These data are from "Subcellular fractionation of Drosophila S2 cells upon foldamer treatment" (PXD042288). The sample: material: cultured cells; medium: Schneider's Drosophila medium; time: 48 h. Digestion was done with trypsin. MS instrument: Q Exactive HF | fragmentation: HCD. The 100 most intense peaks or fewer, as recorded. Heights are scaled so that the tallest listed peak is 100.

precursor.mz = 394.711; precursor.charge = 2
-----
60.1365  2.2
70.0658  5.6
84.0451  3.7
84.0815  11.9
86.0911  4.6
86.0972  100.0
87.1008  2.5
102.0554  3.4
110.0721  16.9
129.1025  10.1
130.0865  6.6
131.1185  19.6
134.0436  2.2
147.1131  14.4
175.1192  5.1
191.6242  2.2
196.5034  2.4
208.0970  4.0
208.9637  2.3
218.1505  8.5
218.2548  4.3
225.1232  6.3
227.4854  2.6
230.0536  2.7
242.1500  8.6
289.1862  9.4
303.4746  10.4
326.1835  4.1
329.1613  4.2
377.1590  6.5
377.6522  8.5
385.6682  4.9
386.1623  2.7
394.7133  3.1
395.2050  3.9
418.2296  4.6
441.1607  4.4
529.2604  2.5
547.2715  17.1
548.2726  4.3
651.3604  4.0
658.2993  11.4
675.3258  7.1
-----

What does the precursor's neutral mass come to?
787.407 Da, i.e. (m/z − 1.00728) × 2.

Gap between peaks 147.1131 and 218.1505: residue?
The two peaks differ by 71.0374; this matches alanine (A), residue mass 71.0371.

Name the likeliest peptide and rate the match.
LQEEAAK [very strong]

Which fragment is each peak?
L/I immonium = 86.0972; y5 = 547.2715; y1 = 147.1131; K-NH3 immonium = 84.0815; y6-NH3 = 658.2993; y1-H2O = 129.1025; y3 = 289.1862; b2 = 242.1500; y2 = 218.1505; y6 = 675.3258; y1-NH3 = 130.0865; b2-NH3 = 225.1232; y4 = 418.2296; y5 M+1 = 548.2726; y6-H2O++ = 329.1613; E-H2O immonium = 84.0451; E immonium = 102.0554; precursor++ = 394.7133; L/I immonium M+1 = 87.1008; y5-H2O = 529.2604

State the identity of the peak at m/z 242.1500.
The ion b2 gives the peak at m/z 242.1500; it corresponds to the first 2 residues (LQ), charge 1+.

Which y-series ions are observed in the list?
y1, y2, y3, y4, y5 and y6.